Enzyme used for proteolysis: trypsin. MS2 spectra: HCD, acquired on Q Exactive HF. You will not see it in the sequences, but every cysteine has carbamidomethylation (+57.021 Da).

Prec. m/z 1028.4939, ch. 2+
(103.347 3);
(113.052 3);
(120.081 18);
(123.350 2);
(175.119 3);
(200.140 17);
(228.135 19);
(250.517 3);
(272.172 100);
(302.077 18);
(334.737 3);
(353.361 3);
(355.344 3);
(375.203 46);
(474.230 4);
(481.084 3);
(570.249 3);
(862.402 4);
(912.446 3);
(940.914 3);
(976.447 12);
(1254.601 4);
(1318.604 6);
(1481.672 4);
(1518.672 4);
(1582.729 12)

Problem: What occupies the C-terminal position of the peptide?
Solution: Arginine, symbol R.

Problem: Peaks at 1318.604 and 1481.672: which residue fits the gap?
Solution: The match is tyrosine (Y): gap 163.068, residue mass 163.063.

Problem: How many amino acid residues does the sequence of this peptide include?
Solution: 17 residues in total.

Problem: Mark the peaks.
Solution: 272.172 -> y2 | 375.203 -> b3 | 228.135 -> b2 | 120.081 -> imm(F) | 200.140 -> a2 | 976.447 -> y8 | 1318.604 -> y11 | 474.230 -> y4 | 1254.601 -> y11-64 | 1481.672 -> y12 | 862.402 -> y7 | 175.119 -> y1

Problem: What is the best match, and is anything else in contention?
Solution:
1) NLFVTYDQVNQM[Oxidation]ISDPR | 99%

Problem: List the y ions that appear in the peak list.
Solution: y1, y2, y4, y7, y8, y11 and y12.

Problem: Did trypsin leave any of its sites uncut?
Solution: Missed sites: 0.